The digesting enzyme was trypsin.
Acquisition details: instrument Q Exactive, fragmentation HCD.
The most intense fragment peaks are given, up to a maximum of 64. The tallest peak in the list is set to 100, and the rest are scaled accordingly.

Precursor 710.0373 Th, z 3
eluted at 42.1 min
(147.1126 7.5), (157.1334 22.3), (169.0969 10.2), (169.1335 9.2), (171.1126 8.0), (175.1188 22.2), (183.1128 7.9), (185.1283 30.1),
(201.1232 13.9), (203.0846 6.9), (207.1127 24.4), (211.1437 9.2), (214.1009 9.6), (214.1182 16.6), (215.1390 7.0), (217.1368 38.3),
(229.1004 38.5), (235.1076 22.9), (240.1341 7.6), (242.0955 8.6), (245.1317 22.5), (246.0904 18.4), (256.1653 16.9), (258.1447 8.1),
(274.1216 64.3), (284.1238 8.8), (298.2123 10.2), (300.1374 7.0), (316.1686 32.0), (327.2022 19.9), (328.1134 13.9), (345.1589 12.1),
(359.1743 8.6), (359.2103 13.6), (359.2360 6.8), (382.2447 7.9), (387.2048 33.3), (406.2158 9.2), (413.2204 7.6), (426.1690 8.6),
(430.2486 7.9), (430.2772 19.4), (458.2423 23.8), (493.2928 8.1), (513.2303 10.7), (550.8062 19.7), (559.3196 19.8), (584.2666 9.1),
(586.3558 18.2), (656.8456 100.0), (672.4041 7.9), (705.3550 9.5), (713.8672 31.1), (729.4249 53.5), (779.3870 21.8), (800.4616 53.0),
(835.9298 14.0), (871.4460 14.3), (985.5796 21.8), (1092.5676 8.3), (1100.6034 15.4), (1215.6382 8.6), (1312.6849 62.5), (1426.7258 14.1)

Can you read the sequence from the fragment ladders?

The precursor is at m/z 710.0373, its charge is 3+, and its neutral mass is 2127.090 Da.

We read the y series from the C-terminus, starting from water plus a proton (19.018):
y1 175.1188: +156.1010 = R
y3 359.2360: +184.1172 = a gap (could be A + L/I, in either order)
y4 430.2772: +71.0412 = A
y5 559.3196: +129.0424 = E
y6 672.4041: +113.0845 = L/I
y7 729.4249: +57.0208 = G
y8 800.4616: +71.0367 = A
y9 985.5796: +185.1180 = K(+57.02)
y10 1100.6034: +115.0238 = D
y11 1215.6382: +115.0348 = D
y12 1312.6849: +97.0467 = P
y13 1426.7258: +114.0409 = N
Last y -> MH+ (whole peptide): 701.37 = a gap, left open

b-ion series, N-terminus onward, starting at 1.007 (a proton):
b ion 274.1216: +273.1143 = a gap (could be C(+57.02) + L/I, or S + W, in either order)
b ion 387.2048: +113.0832 = L/I
b ion 458.2423: +71.0375 = A

Given the precursor mass, the b ion at 458.2423 and the y ion at 1426.7258 break bonds that are 244.14 apart: a gap (could be F + P, or L/I + M, in either order)

What the steps support is <273.1143>LA<244.14>NPDDK(cam)AGLEA<184.1172>R; they leave the rest open. L is written for L/I.

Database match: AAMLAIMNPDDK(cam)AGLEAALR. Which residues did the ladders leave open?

AAM accounts for the 273.1143 gap (calc. 273.115).
IM accounts for the 244.14 gap (calc. 244.125).
AL accounts for the 184.1172 gap (calc. 184.121).
Its calculated mass is 2127.082 Da, and the precursor gives 2127.090.

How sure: 90%
Ions assigned:
175.1188,y1
359.2360,y3
430.2772,y4
559.3196,y5
672.4041,y6
729.4249,y7
800.4616,y8
985.5796,y9
493.2928,y9++
1100.6034,y10
550.8062,y10++
1215.6382,y11
1312.6849,y12
656.8456,y12++
1426.7258,y13
713.8672,y13++
779.3870,y14++
835.9298,y15++
871.4460,y16++
274.1216,b3
387.2048,b4
458.2423,b5
705.3550,y13-NH3++
359.2103,a4
430.2486,a5
157.1334,internal-LA-CO
171.1126,internal-GL
185.1283,internal-LA
203.0846,internal-AM
217.1368,internal-ML-CO
245.1317,internal-ML
246.0904,internal-MN
256.1653,internal-AAL
298.2123,internal-LAI
316.1686,internal-AML
328.1134,internal-PDD
359.1743,internal-IMN
513.2303,internal-PDDK(cam)
584.2666,internal-PDDK(cam)A